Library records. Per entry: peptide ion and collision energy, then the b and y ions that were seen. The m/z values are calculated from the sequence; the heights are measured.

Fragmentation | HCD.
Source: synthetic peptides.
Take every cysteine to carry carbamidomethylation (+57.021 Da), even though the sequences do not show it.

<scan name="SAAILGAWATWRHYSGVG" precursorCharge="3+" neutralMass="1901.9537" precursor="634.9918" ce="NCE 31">
<ms2>
<pt productMz="159.076" intensity="74.9" ann="b2"/>
<pt productMz="175.108" intensity="1.7" ann="y2"/>
<pt productMz="230.114" intensity="100.0" ann="b3"/>
<pt productMz="319.161" intensity="2.0" ann="y4"/>
<pt productMz="343.198" intensity="36.6" ann="b4"/>
<pt productMz="456.282" intensity="5.0" ann="b5"/>
<pt productMz="482.225" intensity="4.3" ann="y5"/>
<pt productMz="531.759" intensity="4.7" ann="y9^2+"/>
<pt productMz="567.278" intensity="6.1" ann="y10^2+"/>
<pt productMz="619.283" intensity="7.7" ann="y6"/>
<pt productMz="660.318" intensity="15.7" ann="y11^2+"/>
<pt productMz="695.836" intensity="9.1" ann="y12^2+"/>
<pt productMz="724.347" intensity="77.0" ann="y13^2+"/>
<pt productMz="775.385" intensity="13.5" ann="y7"/>
<pt productMz="780.889" intensity="87.9" ann="y14^2+"/>
<pt productMz="836.423" intensity="5.1" ann="b15^2+"/>
<pt productMz="837.431" intensity="22.5" ann="y15^2+"/>
<pt productMz="872.950" intensity="37.3" ann="y16^2+"/>
<pt productMz="942.504" intensity="2.1" ann="b10"/>
<pt productMz="961.464" intensity="14.4" ann="y8"/>
<pt productMz="1062.512" intensity="28.7" ann="y9"/>
<pt productMz="1133.549" intensity="26.0" ann="y10"/>
<pt productMz="1319.628" intensity="8.2" ann="y11"/>
<pt productMz="1447.687" intensity="8.2" ann="y13"/>
</ms2>
</scan>

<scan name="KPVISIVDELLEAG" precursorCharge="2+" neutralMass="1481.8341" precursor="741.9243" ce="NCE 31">
<ms2>
<pt productMz="147.076" intensity="17.2" ann="y2"/>
<pt productMz="226.155" intensity="2.2" ann="b2"/>
<pt productMz="276.119" intensity="12.3" ann="y3"/>
<pt productMz="325.223" intensity="5.2" ann="b3"/>
<pt productMz="369.250" intensity="0.9" ann="b7^2+"/>
<pt productMz="389.203" intensity="4.4" ann="y4"/>
<pt productMz="426.763" intensity="4.1" ann="b8^2+"/>
<pt productMz="438.307" intensity="12.6" ann="b4"/>
<pt productMz="491.284" intensity="31.2" ann="b9^2+"/>
<pt productMz="502.287" intensity="0.9" ann="y5"/>
<pt productMz="547.826" intensity="30.7" ann="b10^2+"/>
<pt productMz="604.368" intensity="8.2" ann="b11^2+"/>
<pt productMz="638.424" intensity="13.1" ann="b6"/>
<pt productMz="668.890" intensity="3.9" ann="b12^2+"/>
<pt productMz="737.492" intensity="15.4" ann="b7"/>
<pt productMz="852.519" intensity="12.2" ann="b8"/>
<pt productMz="981.562" intensity="65.2" ann="b9"/>
<pt productMz="1094.646" intensity="100.0" ann="b10"/>
<pt productMz="1207.730" intensity="32.6" ann="b11"/>
<pt productMz="1336.772" intensity="9.7" ann="b12"/>
</ms2>
</scan>

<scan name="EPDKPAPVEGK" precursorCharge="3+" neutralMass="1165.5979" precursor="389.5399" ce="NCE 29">
<ms2>
<pt productMz="147.113" intensity="13.8" ann="y1"/>
<pt productMz="204.134" intensity="51.0" ann="y2"/>
<pt productMz="265.153" intensity="67.4" ann="y5^2+"/>
<pt productMz="333.177" intensity="53.5" ann="y3"/>
<pt productMz="349.198" intensity="2.0" ann="y7^2+"/>
<pt productMz="413.245" intensity="1.7" ann="y8^2+"/>
<pt productMz="432.245" intensity="49.5" ann="y4"/>
<pt productMz="529.298" intensity="100.0" ann="y5"/>
<pt productMz="600.335" intensity="5.3" ann="y6"/>
<pt productMz="697.388" intensity="11.3" ann="y7"/>
</ms2>
</scan>

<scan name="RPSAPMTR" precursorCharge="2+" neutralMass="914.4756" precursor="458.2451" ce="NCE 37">
<ms2>
<pt productMz="175.119" intensity="77.9" ann="y1"/>
<pt productMz="254.161" intensity="2.9" ann="b2"/>
<pt productMz="255.145" intensity="15.4" ann="b5^2+"/>
<pt productMz="276.167" intensity="5.8" ann="y2"/>
<pt productMz="380.195" intensity="19.5" ann="y7^2+"/>
<pt productMz="412.230" intensity="44.6" ann="b4"/>
<pt productMz="504.260" intensity="23.5" ann="y4"/>
<pt productMz="575.297" intensity="19.2" ann="y5"/>
<pt productMz="640.324" intensity="29.7" ann="b6"/>
<pt productMz="662.329" intensity="36.6" ann="y6"/>
<pt productMz="741.371" intensity="16.1" ann="b7"/>
<pt productMz="759.382" intensity="100.0" ann="y7"/>
</ms2>
</scan>

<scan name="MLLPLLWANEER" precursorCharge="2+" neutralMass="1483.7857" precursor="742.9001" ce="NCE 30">
<ms2>
<pt productMz="175.119" intensity="10.0" ann="y1"/>
<pt productMz="245.132" intensity="51.4" ann="b2"/>
<pt productMz="358.216" intensity="8.6" ann="b3"/>
<pt productMz="455.269" intensity="3.2" ann="b4"/>
<pt productMz="547.247" intensity="9.1" ann="y4"/>
<pt productMz="564.296" intensity="41.0" ann="y9^2+"/>
<pt productMz="568.353" intensity="3.5" ann="b5"/>
<pt productMz="618.284" intensity="17.8" ann="y5"/>
<pt productMz="620.838" intensity="12.2" ann="y10^2+"/>
<pt productMz="804.363" intensity="41.5" ann="y6"/>
<pt productMz="917.448" intensity="33.4" ann="y7"/>
<pt productMz="1030.532" intensity="14.0" ann="y8"/>
<pt productMz="1127.584" intensity="100.0" ann="y9"/>
<pt productMz="1240.668" intensity="7.4" ann="y10"/>
</ms2>
</scan>

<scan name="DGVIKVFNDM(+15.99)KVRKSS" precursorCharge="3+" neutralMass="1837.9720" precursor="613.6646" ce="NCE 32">
<ms2>
<pt productMz="106.050" intensity="7.9" ann="y1"/>
<pt productMz="173.056" intensity="14.8" ann="b2"/>
<pt productMz="193.082" intensity="5.9" ann="y2"/>
<pt productMz="272.124" intensity="100.0" ann="b3"/>
<pt productMz="288.677" intensity="0.9" ann="y5^2+"/>
<pt productMz="321.177" intensity="5.6" ann="y3"/>
<pt productMz="352.724" intensity="6.1" ann="y6^2+"/>
<pt productMz="385.208" intensity="13.6" ann="b4"/>
<pt productMz="426.242" intensity="50.1" ann="y7^2+"/>
<pt productMz="477.278" intensity="17.1" ann="y4"/>
<pt productMz="483.755" intensity="8.9" ann="y8^2+"/>
<pt productMz="494.759" intensity="1.1" ann="b9^2+"/>
<pt productMz="513.303" intensity="3.2" ann="b5"/>
<pt productMz="540.777" intensity="8.7" ann="y9^2+"/>
<pt productMz="576.346" intensity="29.3" ann="y5"/>
<pt productMz="612.372" intensity="14.1" ann="b6"/>
<pt productMz="663.845" intensity="56.8" ann="y11^2+"/>
<pt productMz="704.441" intensity="14.5" ann="y6"/>
<pt productMz="727.893" intensity="77.3" ann="y12^2+"/>
<pt productMz="759.440" intensity="4.6" ann="b7"/>
<pt productMz="759.909" intensity="1.6" ann="b13^2+"/>
<pt productMz="784.435" intensity="56.3" ann="y13^2+"/>
<pt productMz="823.956" intensity="2.2" ann="b14^2+"/>
<pt productMz="833.969" intensity="2.4" ann="y14^2+"/>
<pt productMz="851.477" intensity="4.5" ann="y7"/>
<pt productMz="867.472" intensity="1.3" ann="b15^2+"/>
<pt productMz="873.483" intensity="3.4" ann="b8"/>
<pt productMz="966.504" intensity="2.6" ann="y8"/>
<pt productMz="988.510" intensity="10.9" ann="b9"/>
<pt productMz="1080.547" intensity="2.6" ann="y9"/>
<pt productMz="1227.615" intensity="4.1" ann="y10"/>
<pt productMz="1263.640" intensity="0.9" ann="b11"/>
<pt productMz="1326.683" intensity="1.4" ann="y11"/>
</ms2>
</scan>

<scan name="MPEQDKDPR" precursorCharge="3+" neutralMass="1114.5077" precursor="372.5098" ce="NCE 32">
<ms2>
<pt productMz="136.589" intensity="0.1" ann="y2^2+"/>
<pt productMz="175.119" intensity="15.2" ann="y1"/>
<pt productMz="258.150" intensity="0.3" ann="y4^2+"/>
<pt productMz="272.172" intensity="100.0" ann="y2"/>
<pt productMz="358.143" intensity="0.2" ann="b3"/>
<pt productMz="387.199" intensity="0.4" ann="y3"/>
<pt productMz="444.215" intensity="0.2" ann="y7^2+"/>
<pt productMz="492.741" intensity="0.3" ann="y8^2+"/>
<pt productMz="515.294" intensity="0.8" ann="y4"/>
<pt productMz="630.321" intensity="1.0" ann="y5"/>
<pt productMz="758.379" intensity="2.1" ann="y6"/>
<pt productMz="887.422" intensity="1.4" ann="y7"/>
</ms2>
</scan>

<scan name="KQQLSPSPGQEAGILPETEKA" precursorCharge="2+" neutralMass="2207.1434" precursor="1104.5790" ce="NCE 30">
<ms2>
<pt productMz="218.150" intensity="16.5" ann="y2"/>
<pt productMz="257.161" intensity="6.5" ann="b2"/>
<pt productMz="347.193" intensity="4.7" ann="y3"/>
<pt productMz="385.219" intensity="9.1" ann="b3"/>
<pt productMz="448.240" intensity="16.6" ann="y4"/>
<pt productMz="498.303" intensity="16.5" ann="b4"/>
<pt productMz="577.283" intensity="2.9" ann="y5"/>
<pt productMz="585.336" intensity="22.0" ann="b5"/>
<pt productMz="626.320" intensity="1.3" ann="b12^2+"/>
<pt productMz="654.831" intensity="4.6" ann="b13^2+"/>
<pt productMz="674.336" intensity="100.0" ann="y6"/>
<pt productMz="682.388" intensity="2.7" ann="b6"/>
<pt productMz="711.373" intensity="4.2" ann="b14^2+"/>
<pt productMz="720.372" intensity="3.5" ann="y14^2+"/>
<pt productMz="767.915" intensity="2.0" ann="b15^2+"/>
<pt productMz="769.420" intensity="19.4" ann="b7"/>
<pt productMz="787.420" intensity="29.0" ann="y7"/>
<pt productMz="812.415" intensity="4.5" ann="y16^2+"/>
<pt productMz="855.931" intensity="1.5" ann="y17^2+"/>
<pt productMz="866.473" intensity="1.0" ann="b8"/>
<pt productMz="900.504" intensity="2.0" ann="y8"/>
<pt productMz="923.495" intensity="2.3" ann="b9"/>
<pt productMz="931.486" intensity="0.9" ann="b18^2+"/>
<pt productMz="957.525" intensity="8.1" ann="y9"/>
<pt productMz="976.502" intensity="1.7" ann="y19^2+"/>
<pt productMz="996.008" intensity="1.2" ann="b19^2+"/>
<pt productMz="1028.562" intensity="8.6" ann="y10"/>
<pt productMz="1040.531" intensity="3.0" ann="y20^2+"/>
<pt productMz="1051.553" intensity="4.3" ann="b10"/>
<pt productMz="1060.055" intensity="2.3" ann="b20^2+"/>
<pt productMz="1157.605" intensity="3.4" ann="y11"/>
<pt productMz="1180.596" intensity="5.3" ann="b11"/>
<pt productMz="1251.633" intensity="4.4" ann="b12"/>
<pt productMz="1308.654" intensity="2.8" ann="b13"/>
<pt productMz="1421.738" intensity="9.3" ann="b14"/>
<pt productMz="1439.738" intensity="9.1" ann="y14"/>
<pt productMz="1526.770" intensity="1.5" ann="y15"/>
<pt productMz="1534.822" intensity="11.1" ann="b15"/>
<pt productMz="1623.822" intensity="3.7" ann="y16"/>
</ms2>
</scan>

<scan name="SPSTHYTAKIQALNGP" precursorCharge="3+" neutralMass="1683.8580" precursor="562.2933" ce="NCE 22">
<ms2>
<pt productMz="116.071" intensity="100.0" ann="y1"/>
<pt productMz="173.092" intensity="51.1" ann="y2"/>
<pt productMz="185.092" intensity="6.0" ann="b2"/>
<pt productMz="287.135" intensity="4.1" ann="y3"/>
<pt productMz="337.151" intensity="4.4" ann="b6^2+"/>
<pt productMz="423.193" intensity="6.8" ann="b8^2+"/>
<pt productMz="487.241" intensity="4.8" ann="b9^2+"/>
<pt productMz="543.783" intensity="7.1" ann="b10^2+"/>
<pt productMz="599.315" intensity="6.2" ann="y6"/>
<pt productMz="607.812" intensity="22.3" ann="b11^2+"/>
<pt productMz="643.330" intensity="32.0" ann="b12^2+"/>
<pt productMz="699.872" intensity="97.2" ann="b13^2+"/>
<pt productMz="756.894" intensity="34.8" ann="b14^2+"/>
<pt productMz="785.405" intensity="39.2" ann="b15^2+"/>
</ms2>
</scan>

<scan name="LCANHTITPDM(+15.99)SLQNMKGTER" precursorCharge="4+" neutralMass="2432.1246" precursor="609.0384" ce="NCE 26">
<ms2>
<pt productMz="175.119" intensity="7.1" ann="y1"/>
<pt productMz="274.122" intensity="15.8" ann="b2"/>
<pt productMz="349.158" intensity="11.6" ann="b6^2+"/>
<pt productMz="361.187" intensity="2.2" ann="y6^2+"/>
<pt productMz="405.700" intensity="5.9" ann="b7^2+"/>
<pt productMz="418.208" intensity="3.2" ann="y7^2+"/>
<pt productMz="456.224" intensity="16.2" ann="b8^2+"/>
<pt productMz="459.202" intensity="3.0" ann="b4"/>
<pt productMz="462.231" intensity="8.7" ann="y4"/>
<pt productMz="482.237" intensity="3.9" ann="y8^2+"/>
<pt productMz="508.238" intensity="100.0" ann="y13^3+"/>
<pt productMz="538.779" intensity="4.7" ann="y9^2+"/>
<pt productMz="541.920" intensity="25.0" ann="y14^3+"/>
<pt productMz="562.264" intensity="2.7" ann="b10^2+"/>
<pt productMz="582.296" intensity="12.7" ann="y10^2+"/>
<pt productMz="590.326" intensity="3.1" ann="y5"/>
<pt productMz="596.261" intensity="2.8" ann="b5"/>
<pt productMz="655.813" intensity="22.6" ann="y11^2+"/>
<pt productMz="658.984" intensity="5.6" ann="y17^3+"/>
<pt productMz="679.297" intensity="3.6" ann="b12^2+"/>
<pt productMz="697.309" intensity="6.4" ann="b6"/>
<pt productMz="713.327" intensity="15.5" ann="y12^2+"/>
<pt productMz="720.677" intensity="42.0" ann="y19^3+"/>
<pt productMz="761.853" intensity="94.1" ann="y13^2+"/>
<pt productMz="774.021" intensity="42.0" ann="y20^3+"/>
<pt productMz="810.393" intensity="10.7" ann="b7"/>
<pt productMz="812.377" intensity="21.8" ann="y14^2+"/>
<pt productMz="835.409" intensity="6.6" ann="y7"/>
<pt productMz="868.919" intensity="7.2" ann="y15^2+"/>
<pt productMz="911.440" intensity="24.9" ann="b8"/>
<pt productMz="919.443" intensity="4.7" ann="y16^2+"/>
<pt productMz="963.468" intensity="4.9" ann="y8"/>
</ms2>
</scan>

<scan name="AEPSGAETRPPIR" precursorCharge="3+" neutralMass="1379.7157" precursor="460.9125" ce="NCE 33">
<ms2>
<pt productMz="175.119" intensity="11.9" ann="y1"/>
<pt productMz="201.087" intensity="14.0" ann="b2"/>
<pt productMz="241.658" intensity="0.7" ann="y4^2+"/>
<pt productMz="288.203" intensity="0.2" ann="y2"/>
<pt productMz="298.140" intensity="0.1" ann="b3"/>
<pt productMz="319.708" intensity="0.4" ann="y5^2+"/>
<pt productMz="370.232" intensity="15.5" ann="y6^2+"/>
<pt productMz="385.256" intensity="0.5" ann="y3"/>
<pt productMz="434.754" intensity="1.9" ann="y7^2+"/>
<pt productMz="442.193" intensity="2.1" ann="b5"/>
<pt productMz="470.272" intensity="2.4" ann="y8^2+"/>
<pt productMz="482.309" intensity="10.8" ann="y4"/>
<pt productMz="498.783" intensity="27.1" ann="y9^2+"/>
<pt productMz="542.299" intensity="87.8" ann="y10^2+"/>
<pt productMz="590.825" intensity="100.0" ann="y11^2+"/>
<pt productMz="638.410" intensity="0.2" ann="y5"/>
<pt productMz="655.347" intensity="0.4" ann="y12^2+"/>
<pt productMz="739.457" intensity="0.8" ann="y6"/>
<pt productMz="868.500" intensity="0.2" ann="y7"/>
<pt productMz="939.537" intensity="0.1" ann="y8"/>
<pt productMz="996.559" intensity="0.1" ann="y9"/>
<pt productMz="1083.591" intensity="0.3" ann="y10"/>
</ms2>
</scan>

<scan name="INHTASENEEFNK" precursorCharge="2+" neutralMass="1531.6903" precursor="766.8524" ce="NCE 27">
<ms2>
<pt productMz="147.113" intensity="6.5" ann="y1"/>
<pt productMz="228.134" intensity="2.6" ann="b2"/>
<pt productMz="261.156" intensity="16.4" ann="y2"/>
<pt productMz="365.193" intensity="26.8" ann="b3"/>
<pt productMz="408.224" intensity="14.6" ann="y3"/>
<pt productMz="466.241" intensity="17.9" ann="b4"/>
<pt productMz="537.267" intensity="14.6" ann="y4"/>
<pt productMz="537.278" intensity="14.6" ann="b5"/>
<pt productMz="624.310" intensity="2.6" ann="b6"/>
<pt productMz="653.289" intensity="100.0" ann="y11^2+"/>
<pt productMz="666.309" intensity="3.6" ann="y5"/>
<pt productMz="710.310" intensity="31.5" ann="y12^2+"/>
<pt productMz="753.353" intensity="5.4" ann="b7"/>
<pt productMz="780.352" intensity="7.7" ann="y6"/>
<pt productMz="909.395" intensity="5.9" ann="y7"/>
<pt productMz="996.427" intensity="29.4" ann="y8"/>
<pt productMz="996.438" intensity="29.4" ann="b9"/>
<pt productMz="1067.464" intensity="49.4" ann="y9"/>
<pt productMz="1125.481" intensity="12.2" ann="b10"/>
<pt productMz="1168.512" intensity="46.0" ann="y10"/>
<pt productMz="1272.549" intensity="7.6" ann="b11"/>
<pt productMz="1305.571" intensity="9.9" ann="y11"/>
<pt productMz="1386.592" intensity="3.0" ann="b12"/>
</ms2>
</scan>

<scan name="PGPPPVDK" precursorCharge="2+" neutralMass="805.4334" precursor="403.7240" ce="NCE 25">
<ms2>
<pt productMz="147.113" intensity="26.9" ann="y1"/>
<pt productMz="155.081" intensity="41.7" ann="b2"/>
<pt productMz="252.134" intensity="4.5" ann="b3"/>
<pt productMz="262.140" intensity="9.1" ann="y2"/>
<pt productMz="326.687" intensity="100.0" ann="y6^2+"/>
<pt productMz="349.187" intensity="4.2" ann="b4"/>
<pt productMz="458.261" intensity="7.0" ann="y4"/>
<pt productMz="545.308" intensity="6.0" ann="b6"/>
<pt productMz="555.314" intensity="29.8" ann="y5"/>
<pt productMz="652.366" intensity="39.2" ann="y6"/>
<pt productMz="660.335" intensity="4.6" ann="b7"/>
<pt productMz="709.388" intensity="47.1" ann="y7"/>
</ms2>
</scan>